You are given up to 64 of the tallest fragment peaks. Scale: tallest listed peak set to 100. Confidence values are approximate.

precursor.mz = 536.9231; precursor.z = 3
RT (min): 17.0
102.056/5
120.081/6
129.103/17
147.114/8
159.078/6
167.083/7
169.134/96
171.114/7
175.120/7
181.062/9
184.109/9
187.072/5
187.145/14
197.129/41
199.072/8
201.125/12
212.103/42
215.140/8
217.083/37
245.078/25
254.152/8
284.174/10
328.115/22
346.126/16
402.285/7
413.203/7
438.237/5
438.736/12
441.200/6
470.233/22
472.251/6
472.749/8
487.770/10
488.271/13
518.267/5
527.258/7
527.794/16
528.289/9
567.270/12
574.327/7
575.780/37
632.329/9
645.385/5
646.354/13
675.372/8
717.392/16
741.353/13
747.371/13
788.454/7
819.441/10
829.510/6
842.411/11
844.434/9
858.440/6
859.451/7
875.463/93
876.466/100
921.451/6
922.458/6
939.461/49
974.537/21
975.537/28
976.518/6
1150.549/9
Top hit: DETIPNPTDENVHK (99%)
Chemical formula: C67H105N19O27; Monoisotopic mass: 1607.7427 Da; Bonds covered: 10 of 13; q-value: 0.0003; Specificity: one end was not made by the enzyme; Residues whose order the peaks leave open: D9-V12
Ion assignments: E immonium at 102.056, y1-H2O at 129.103, y1 at 147.114, a2 at 217.083, b2 at 245.078, y2 at 284.174, b3-H2O at 328.115, b3 at 346.126, b4-H2O at 441.200, y8^2 at 470.233, y9^2 at 527.258, y10-NH3^2 at 567.270, y10^2 at 575.780, y11^2 at 632.329, y6 at 741.353, y13^2 at 747.371, y7 at 842.411, y8-H2O at 921.451, y8-H2O+i at 922.458, y8 at 939.461, y10 at 1150.549

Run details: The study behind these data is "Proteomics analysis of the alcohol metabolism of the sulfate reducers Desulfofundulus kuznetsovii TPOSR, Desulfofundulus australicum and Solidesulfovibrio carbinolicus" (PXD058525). The sample: material: cells; genotype: wild type; treatment: electron donor: methanol; dose: 20 mM; medium: sulfate basal medium with cobalt and vitamin B12; time: mid-exponential phase. Digested with trypsin. Recorded with HCD fragmentation (instrument: Orbitrap Exploris 480).